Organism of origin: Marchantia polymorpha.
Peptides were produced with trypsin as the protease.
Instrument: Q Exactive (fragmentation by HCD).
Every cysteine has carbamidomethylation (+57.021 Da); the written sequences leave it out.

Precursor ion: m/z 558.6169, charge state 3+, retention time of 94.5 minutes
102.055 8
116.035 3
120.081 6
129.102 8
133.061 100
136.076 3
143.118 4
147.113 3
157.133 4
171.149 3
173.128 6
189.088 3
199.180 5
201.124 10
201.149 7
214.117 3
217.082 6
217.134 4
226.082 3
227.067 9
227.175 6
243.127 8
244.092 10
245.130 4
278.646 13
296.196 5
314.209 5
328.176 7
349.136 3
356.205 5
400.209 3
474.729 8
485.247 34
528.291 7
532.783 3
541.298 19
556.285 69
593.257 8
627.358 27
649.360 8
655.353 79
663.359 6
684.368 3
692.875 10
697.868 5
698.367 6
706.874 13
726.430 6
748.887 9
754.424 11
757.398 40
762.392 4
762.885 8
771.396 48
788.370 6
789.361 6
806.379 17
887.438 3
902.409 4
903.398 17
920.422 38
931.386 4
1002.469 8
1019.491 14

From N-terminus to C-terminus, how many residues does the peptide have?
Peptide length = 15 residues.

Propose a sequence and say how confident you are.
  RAQEAVVNGRPFSEN [very high, 99%]

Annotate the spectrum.
102.055 → imm(E)
116.035 → y1-NH3+
120.081 → imm(F)
133.061 → y1+
189.088 → int(SE-CO)
214.117 → int(VN)
217.082 → int(SE)
217.134 → int(PF-CO)
243.127 → b4++
244.092 → y2-H2O+
245.130 → int(PF)
278.646 → b5++
328.176 → int(NGR)
349.136 → y3+
356.205 → b3+
485.247 → b4+
528.291 → a5+
532.783 → b10-NH3++
541.298 → b10++
556.285 → b5+
593.257 → y5+
627.358 → a6+
655.353 → b6+
663.359 → b12++
697.868 → b13-H2O++
698.367 → b13-NH3++
706.874 → b13++
726.430 → a7+
754.424 → b7+
762.392 → b14-H2O++
762.885 → b14-NH3++
771.396 → b14++
788.370 → y7-H2O+
789.361 → y7-NH3+
806.379 → y7+
902.409 → y8-H2O+
903.398 → y8-NH3+
920.422 → y8+
1002.469 → y9-NH3+
1019.491 → y9+